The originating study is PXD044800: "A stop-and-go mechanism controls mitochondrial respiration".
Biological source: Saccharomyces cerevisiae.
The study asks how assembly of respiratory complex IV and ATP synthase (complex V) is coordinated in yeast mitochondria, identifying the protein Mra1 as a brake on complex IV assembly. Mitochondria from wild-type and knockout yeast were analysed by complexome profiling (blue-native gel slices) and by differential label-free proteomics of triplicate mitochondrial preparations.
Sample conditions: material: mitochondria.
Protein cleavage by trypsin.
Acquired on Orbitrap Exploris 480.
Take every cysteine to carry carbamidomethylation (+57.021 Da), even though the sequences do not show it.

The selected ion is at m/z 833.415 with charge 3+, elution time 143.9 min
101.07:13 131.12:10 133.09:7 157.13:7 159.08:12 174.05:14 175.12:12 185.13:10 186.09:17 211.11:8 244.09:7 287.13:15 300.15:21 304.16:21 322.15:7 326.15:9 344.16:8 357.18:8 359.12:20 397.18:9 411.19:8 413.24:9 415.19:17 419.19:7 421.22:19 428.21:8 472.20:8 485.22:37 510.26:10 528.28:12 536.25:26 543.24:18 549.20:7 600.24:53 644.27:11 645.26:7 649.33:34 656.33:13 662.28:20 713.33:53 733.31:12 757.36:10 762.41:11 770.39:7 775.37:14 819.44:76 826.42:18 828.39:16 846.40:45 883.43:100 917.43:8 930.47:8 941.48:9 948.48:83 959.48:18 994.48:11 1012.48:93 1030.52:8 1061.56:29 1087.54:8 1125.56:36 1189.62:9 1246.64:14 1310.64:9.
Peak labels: 175.12 y1; 322.15 y2; 485.22 y3; 600.24 y4; 713.33 y5; 826.42 y6; 883.43 y7; 1012.48 y8; 1125.56 y9; 1310.64 y11; 304.16 b2; 419.19 b3; 662.28 b5; 775.37 b6; 846.40 b7; 959.48 b8; 1030.52 b9; 1087.54 b10; 421.22 y3-CH4SO; 536.25 y4-CH4SO; 649.33 y5-CH4SO; 762.41 y6-CH4SO; 819.44 y7-CH4SO; 948.48 y8-CH4SO; 994.48 y8-H2O; 1061.56 y9-CH4SO; 1189.62 y10-CH4SO; 1246.64 y11-CH4SO; 644.27 b5-H2O; 645.26 b5-NH3; 757.36 b6-H2O; 828.39 b7-H2O; 941.48 b8-H2O; 157.13 IA-CO internal; 159.08 GT internal; 185.13 IA internal; 186.09 GQ internal; 244.09 DQ internal; 287.13 TGQ internal; 300.15 DIA internal; 344.16 GTGQ internal; 357.18 QDI internal; 359.12 DQD internal; 413.24 DIAI internal; 428.21 QDIA internal; 472.20 DQDI internal; 549.20 W(kyn)DQD internal; 101.07 Imm-Q
Best candidate: LW(kyn)DQDIAIAGTGQIEGLLDYM(ox)R (strong)
Chemical formula: C109H172N28O37S
Calculated monoisotopic mass: 2497.2159 Da
Intensity explained: 87%
Cleavages seen: 18 of 21
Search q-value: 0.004
Source protein: Cytochrome b-c1 complex subunit 1, mitochondrial (COR1, P07256)
Residues: 426-447